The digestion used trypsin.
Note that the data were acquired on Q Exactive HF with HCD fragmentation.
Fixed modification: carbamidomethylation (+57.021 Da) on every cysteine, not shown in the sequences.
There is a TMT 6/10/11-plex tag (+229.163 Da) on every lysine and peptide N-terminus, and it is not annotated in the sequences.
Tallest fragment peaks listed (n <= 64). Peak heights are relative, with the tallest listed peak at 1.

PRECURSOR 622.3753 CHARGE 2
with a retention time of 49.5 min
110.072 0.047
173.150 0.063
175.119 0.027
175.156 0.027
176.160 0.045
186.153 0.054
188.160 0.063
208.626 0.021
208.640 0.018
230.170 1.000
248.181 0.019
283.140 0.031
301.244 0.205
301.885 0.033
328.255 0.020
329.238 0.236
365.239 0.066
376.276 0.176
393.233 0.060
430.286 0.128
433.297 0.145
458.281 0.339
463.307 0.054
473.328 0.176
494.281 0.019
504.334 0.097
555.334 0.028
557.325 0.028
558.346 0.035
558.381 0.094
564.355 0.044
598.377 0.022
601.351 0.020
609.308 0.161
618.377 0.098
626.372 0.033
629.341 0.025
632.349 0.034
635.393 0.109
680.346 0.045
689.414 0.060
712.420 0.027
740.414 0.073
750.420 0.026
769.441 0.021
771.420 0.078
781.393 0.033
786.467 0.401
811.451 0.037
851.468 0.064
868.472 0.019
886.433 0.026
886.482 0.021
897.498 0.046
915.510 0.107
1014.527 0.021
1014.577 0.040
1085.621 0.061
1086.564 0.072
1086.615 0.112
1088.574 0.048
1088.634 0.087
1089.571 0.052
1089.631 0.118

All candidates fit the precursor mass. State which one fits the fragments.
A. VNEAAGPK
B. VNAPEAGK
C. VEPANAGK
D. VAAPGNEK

Candidate C: VEPANAGK. Match counts for b and y ions: 6 for A, 8 for B, 14 for C and 4 for D.

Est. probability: 99%
Peak assignments: y1 +K = 376.276 | y2 +G = 433.297 | y3 +A = 504.334 | y4 +N = 618.377 | y5 +A = 689.414 | y6 +P = 786.467 | y7 +E = 915.510 | b1 +V = 329.238 | b2 +E = 458.281 | b3 +P = 555.334 | b4 +A = 626.372 | b5 +N = 740.414 | b6 +A = 811.451 | b7 +G = 868.472 | y4-NH3 = 601.351 | y6-NH3 = 769.441 | y7-H2O = 897.498 | a1 = 301.244 | a2 = 430.286 | a4 = 598.377 | a5 = 712.420 | PAN internal = 283.140 | tag ion = 230.170
Probably mixed in: YTDATSK, 2+, precursor 622.35. Ions: y2 = 463.307 | b2 = 494.281 | y3 = 564.355 | b3 = 609.308 | y4 = 635.393 | b4 = 680.346 | y5 = 750.420 | b5 = 781.393 | y6 = 851.468